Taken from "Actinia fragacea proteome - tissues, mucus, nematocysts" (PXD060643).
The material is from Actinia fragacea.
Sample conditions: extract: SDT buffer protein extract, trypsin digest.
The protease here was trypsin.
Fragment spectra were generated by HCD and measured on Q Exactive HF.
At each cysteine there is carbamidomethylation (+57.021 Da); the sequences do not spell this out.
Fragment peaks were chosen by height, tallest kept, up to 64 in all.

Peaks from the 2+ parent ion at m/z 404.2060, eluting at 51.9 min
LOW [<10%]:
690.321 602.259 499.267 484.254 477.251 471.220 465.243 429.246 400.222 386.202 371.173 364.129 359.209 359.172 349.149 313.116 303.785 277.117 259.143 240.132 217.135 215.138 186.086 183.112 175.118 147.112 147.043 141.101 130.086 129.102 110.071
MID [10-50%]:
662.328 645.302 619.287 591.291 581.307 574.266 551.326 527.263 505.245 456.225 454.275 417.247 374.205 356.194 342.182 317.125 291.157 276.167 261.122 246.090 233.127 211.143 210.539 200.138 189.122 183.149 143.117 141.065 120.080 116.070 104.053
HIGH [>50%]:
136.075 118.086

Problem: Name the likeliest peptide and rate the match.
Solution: {"YPLMNAV": "90%"}

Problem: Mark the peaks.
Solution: imm M at 104.053 | y1 at 118.086 | imm Y at 136.075 | y2 at 189.122 | a2 at 233.127 | b2 at 261.122 | int(MNA) at 317.125 | int(PLM) at 342.182 | b3-H2O at 356.194 | int(LMN) at 359.172 | b3 at 374.205 | int(PLMN) at 456.225 | a4 at 477.251 | b4 at 505.245 | int(PLMNA) at 527.263 | a5 at 591.291 | b5-NH3 at 602.259 | b5 at 619.287 | a6 at 662.328 | b6 at 690.321

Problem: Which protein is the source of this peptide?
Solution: Chitinase-3-like protein 1 (LOC116288313, A0A6P8H3L0, Actinia tenebrosa), residues 379 to 385; it is shared, with other genes numbering 1.

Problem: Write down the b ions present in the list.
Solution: b2, b3, b4, b5 and b6.